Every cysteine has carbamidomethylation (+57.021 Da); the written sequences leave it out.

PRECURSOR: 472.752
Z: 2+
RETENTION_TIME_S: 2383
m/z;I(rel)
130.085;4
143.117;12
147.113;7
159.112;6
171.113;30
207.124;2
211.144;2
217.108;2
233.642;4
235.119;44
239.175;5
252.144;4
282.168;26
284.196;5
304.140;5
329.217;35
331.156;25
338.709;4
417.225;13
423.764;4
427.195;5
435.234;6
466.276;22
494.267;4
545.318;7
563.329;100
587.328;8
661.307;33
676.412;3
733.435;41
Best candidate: IGLPHS(ph)IK (near certain)
Elemental formula: C40H70N11O13P
Theoretical neutral mass: 943.4892 Da
Share of listed intensity explained: 89%
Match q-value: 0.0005
Neutral mass: 943.489 Da
Order taken from the database: I1-G2, P4-H5, S6-I7
Assignments: 130.085 is y1-NH3; 143.117 is a2; 147.113 is y1; 171.113 is b2; 207.124 is PH-CO internal; 211.144 is LP internal; 233.642 is y4-H3PO4^2+; 235.119 is PH internal; 282.168 is y5-H3PO4^2+; 284.196 is b3; 329.217 is y3-H3PO4; 331.156 is y5^2+; 338.709 is y6-H3PO4^2+; 423.764 is precursor-H3PO4^2+; 427.195 is y3; 466.276 is y4-H3PO4; 563.329 is y5-H3PO4; 587.328 is b6-H3PO4; 661.307 is y5; 676.412 is y6-H3PO4; 733.435 is y7-H3PO4

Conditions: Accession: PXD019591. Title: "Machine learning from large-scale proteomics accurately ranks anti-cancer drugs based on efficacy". Biological source: Homo sapiens. Recorded for this sample: material: cancer cell line. Proteins were digested with trypsin. Spectra from Q Exactive Plus.